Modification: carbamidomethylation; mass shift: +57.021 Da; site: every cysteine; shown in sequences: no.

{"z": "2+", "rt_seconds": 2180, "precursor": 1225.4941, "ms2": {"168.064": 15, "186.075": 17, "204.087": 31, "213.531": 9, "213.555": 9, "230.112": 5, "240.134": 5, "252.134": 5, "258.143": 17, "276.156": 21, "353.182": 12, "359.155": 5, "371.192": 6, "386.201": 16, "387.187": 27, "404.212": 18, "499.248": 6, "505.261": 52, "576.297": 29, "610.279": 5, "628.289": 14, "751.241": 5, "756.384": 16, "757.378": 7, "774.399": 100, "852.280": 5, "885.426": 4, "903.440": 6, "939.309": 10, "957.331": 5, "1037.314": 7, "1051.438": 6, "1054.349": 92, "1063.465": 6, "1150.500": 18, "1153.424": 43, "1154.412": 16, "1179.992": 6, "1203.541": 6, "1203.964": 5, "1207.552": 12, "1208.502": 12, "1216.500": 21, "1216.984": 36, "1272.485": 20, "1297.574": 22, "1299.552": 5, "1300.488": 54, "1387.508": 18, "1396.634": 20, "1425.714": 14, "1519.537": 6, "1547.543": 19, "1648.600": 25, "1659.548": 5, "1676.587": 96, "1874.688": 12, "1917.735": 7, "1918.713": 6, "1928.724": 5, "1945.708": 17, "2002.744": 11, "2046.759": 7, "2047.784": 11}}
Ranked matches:
* RCGGCCTSDVFSCEPTATQEK, probability 0.99
PTMs: only the fixed ones | Elemental formula: C95H152N30O38S4 | Monoisotopic mass: 2448.9767 Da | Mass error: -1.2 ppm | Matched intensity: 80% | Bond coverage: 13 of 20 | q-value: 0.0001 | Protein's organism: Dreissena polymorpha | Neutral mass: 2448.974 Da | Order not shown by the fragments: R1-C6, P15-T16, E20-K21
Peak assignments: 276.16 -> y2, 404.21 -> y3, 505.26 -> y4, 576.30 -> y5, 774.40 -> y7, 903.44 -> y8, 1063.47 -> y9, 1150.50 -> y10, 1297.57 -> y11, 1396.63 -> y12, 751.24 -> b6, 852.28 -> b7, 939.31 -> b8, 1054.35 -> b9, 1153.42 -> b10, 1300.49 -> b11, 1387.51 -> b12, 1547.54 -> b13, 1676.59 -> b14, 1874.69 -> b16, 1945.71 -> b17, 2046.76 -> b18, 258.14 -> y2-18, 386.20 -> y3-18, 387.19 -> y3-17, 756.38 -> y7-18, 757.38 -> y7-17, 885.43 -> y8-18, 1037.31 -> b9-17, 1659.55 -> b14-17, 1928.72 -> b17-17, 1272.49 -> a11, 1648.60 -> a14, 1917.74 -> a17, 1216.50 -> precursor-18^2+, 1216.98 -> precursor-17^2+, 230.11 -> TQ internal, 359.16 -> TQE internal, 371.19 -> PTAT internal, 499.25 -> PTATQ internal, 628.29 -> PTATQE internal

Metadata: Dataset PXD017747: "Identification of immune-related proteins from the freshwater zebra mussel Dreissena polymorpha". Sample source (organism): Dreissena polymorpha. Protein cleavage by trypsin. Analysis was carried out on Q Exactive HF.